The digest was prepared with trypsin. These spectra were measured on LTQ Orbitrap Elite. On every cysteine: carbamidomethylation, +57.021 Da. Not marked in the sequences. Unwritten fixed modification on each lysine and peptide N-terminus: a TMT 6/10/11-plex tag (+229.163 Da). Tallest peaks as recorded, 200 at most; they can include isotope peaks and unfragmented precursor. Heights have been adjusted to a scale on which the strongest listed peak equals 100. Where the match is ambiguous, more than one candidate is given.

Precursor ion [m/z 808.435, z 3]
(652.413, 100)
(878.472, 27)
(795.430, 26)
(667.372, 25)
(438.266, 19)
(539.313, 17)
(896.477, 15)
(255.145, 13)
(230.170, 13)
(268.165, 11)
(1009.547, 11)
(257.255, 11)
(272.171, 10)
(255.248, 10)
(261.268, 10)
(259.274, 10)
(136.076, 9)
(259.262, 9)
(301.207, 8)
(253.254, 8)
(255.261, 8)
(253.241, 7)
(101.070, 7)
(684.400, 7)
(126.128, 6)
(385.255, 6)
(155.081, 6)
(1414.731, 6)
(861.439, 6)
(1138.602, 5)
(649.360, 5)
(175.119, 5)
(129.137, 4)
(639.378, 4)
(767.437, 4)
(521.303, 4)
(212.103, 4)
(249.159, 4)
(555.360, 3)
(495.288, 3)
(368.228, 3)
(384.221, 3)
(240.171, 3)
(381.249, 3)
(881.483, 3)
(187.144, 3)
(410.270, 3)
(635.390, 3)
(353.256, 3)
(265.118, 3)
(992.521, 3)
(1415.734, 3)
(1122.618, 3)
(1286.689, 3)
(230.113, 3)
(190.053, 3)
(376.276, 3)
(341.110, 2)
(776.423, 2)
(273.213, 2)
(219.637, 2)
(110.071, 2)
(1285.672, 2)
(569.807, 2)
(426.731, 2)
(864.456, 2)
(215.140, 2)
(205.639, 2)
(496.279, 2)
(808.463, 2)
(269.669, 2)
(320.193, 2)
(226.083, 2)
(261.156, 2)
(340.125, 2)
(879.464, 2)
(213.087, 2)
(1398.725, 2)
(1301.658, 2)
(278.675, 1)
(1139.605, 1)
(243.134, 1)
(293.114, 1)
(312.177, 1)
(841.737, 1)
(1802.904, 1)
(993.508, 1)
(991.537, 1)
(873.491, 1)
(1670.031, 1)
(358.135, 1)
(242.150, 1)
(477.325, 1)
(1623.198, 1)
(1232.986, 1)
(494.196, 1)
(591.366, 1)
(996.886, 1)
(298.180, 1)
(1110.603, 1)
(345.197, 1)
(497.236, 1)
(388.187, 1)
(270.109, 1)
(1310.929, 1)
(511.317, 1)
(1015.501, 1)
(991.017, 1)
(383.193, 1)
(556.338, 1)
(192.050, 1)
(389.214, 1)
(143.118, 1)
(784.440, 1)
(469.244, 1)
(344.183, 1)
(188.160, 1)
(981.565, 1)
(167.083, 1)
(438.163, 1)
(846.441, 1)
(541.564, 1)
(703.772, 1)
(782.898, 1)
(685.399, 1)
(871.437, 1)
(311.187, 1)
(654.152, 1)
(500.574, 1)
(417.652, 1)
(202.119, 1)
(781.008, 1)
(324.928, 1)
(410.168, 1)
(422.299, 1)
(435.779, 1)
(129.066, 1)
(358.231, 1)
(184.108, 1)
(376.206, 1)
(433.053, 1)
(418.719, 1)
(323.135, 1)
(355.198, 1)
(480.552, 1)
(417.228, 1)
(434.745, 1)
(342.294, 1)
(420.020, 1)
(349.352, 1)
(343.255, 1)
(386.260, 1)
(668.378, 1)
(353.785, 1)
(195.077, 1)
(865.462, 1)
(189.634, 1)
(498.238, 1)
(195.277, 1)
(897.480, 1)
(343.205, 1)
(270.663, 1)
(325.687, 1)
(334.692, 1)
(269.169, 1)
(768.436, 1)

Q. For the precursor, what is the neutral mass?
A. 2422.283 Da; that is (m/z − 1.00728) times 3.

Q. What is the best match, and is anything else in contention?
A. AHTQQTIEYIQNDPGILPR (confidence 99%)

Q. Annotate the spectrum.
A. 101.070 immonium Q | 110.071 immonium H | 126.128 reporter ion | 129.137 reporter ion | 136.076 immonium Y | 155.081 PG internal | 175.119 y1 | 187.144 TI-CO internal | 202.119 TQ-CO internal | 212.103 TQ-H2O internal | 213.087 DP internal | 215.140 TI internal | 219.637 b2^2 | 230.113 TQ internal | 230.170 tag ion | 242.150 IQ internal | 243.134 IE internal | 255.145 y2-NH3 | 261.156 b3-H2O^2 | 265.118 EY-CO internal | 268.165 PGI internal | 269.169 PGI internal iso1 | 269.669 y5-NH3^2 | 270.109 DPG internal | 272.171 y2 | 273.213 a1 | 293.114 EY internal | 301.207 b1 | 344.183 TIE internal | 358.135 QND internal | 368.228 y3-NH3 | 381.249 PGIL internal | 383.193 DPGI internal | 384.221 y7^2 | 385.255 y3 | 386.260 y3 iso1 | 389.214 b5-H2O^2 | 410.270 a2 | 438.266 b2 | 496.279 b7-H2O^2 | 511.317 a3 | 521.303 b3-H2O | 539.313 b3 | 555.360 y5 | 569.807 b8^2 | 635.390 y6-NH3 | 639.378 a4 | 649.360 b4-H2O | 652.413 y6 | 667.372 b4 | 668.378 b4 iso1 | 767.437 y7 | 768.436 y7 iso1 | 795.430 b5 | 864.456 y8-NH3 | 865.462 y8-NH3 iso1 | 878.472 b6-H2O | 881.483 y8 | 896.477 b6 | 897.480 b6 iso1 | 993.508 y17^2 | 1110.603 a8 | 1122.618 y10 | 1138.602 b8 | 1139.605 b8 iso1 | 1301.658 b9

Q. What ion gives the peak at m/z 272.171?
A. The signal at m/z 272.171 is annotated y2: the last 2 residues (PR), charge 1+.

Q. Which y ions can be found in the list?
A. y1, y2, y3, y5, y6, y7, y8, y10 and y17.

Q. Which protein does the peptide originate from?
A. MICOS complex subunit (MGAL_10B004737, A0A8B6DVZ6), residues 78 to 96.